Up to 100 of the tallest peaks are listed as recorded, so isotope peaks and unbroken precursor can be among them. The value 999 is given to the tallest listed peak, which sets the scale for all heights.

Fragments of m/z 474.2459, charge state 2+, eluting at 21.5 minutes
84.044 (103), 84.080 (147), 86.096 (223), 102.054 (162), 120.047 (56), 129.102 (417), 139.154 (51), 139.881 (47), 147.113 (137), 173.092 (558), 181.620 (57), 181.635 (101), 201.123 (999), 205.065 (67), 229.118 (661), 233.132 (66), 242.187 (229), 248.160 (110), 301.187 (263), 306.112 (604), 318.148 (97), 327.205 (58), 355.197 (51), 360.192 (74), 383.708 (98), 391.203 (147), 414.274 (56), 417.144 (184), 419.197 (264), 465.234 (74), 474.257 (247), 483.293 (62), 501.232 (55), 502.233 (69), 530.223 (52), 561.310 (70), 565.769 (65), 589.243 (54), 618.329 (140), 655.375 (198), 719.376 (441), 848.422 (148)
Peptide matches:
- VETGM(+15.99)IKPG, probability 99%
Modifications: oxidation on M5
Intensity explained: 71%
Backbone bonds with an ion: 7 of 8
Termini: one end was not made by the enzyme
Order not fixed by the main ion series: P8-G9
Assigned peaks: imm E-H2O at 84.044 | imm K-NH3 at 84.080 | imm L/I at 86.096 | imm E at 102.054 | y2+ at 173.092 | a2+ at 201.123 | internal GM(+15.99) at 205.065 | b2+ at 229.118 | internal IK at 242.187 | y3+ at 301.187 | internal TGM(+15.99) at 306.112 | internal GM(+15.99)I at 318.148 | y7++ at 360.192 | y4+ at 414.274 | internal TGM(+15.99)I at 419.197 | y5+ at 561.310 | y6+ at 618.329 | y7-CH4SO+ at 655.375 | y7+ at 719.376 | y8+ at 848.422

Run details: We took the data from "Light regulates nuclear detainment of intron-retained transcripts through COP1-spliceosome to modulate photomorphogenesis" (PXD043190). The sample derives from Arabidopsis thaliana. Peptides were produced with trypsin as the protease. The peptide ions were fragmented by HCD; the mass spectrometer was Orbitrap Fusion.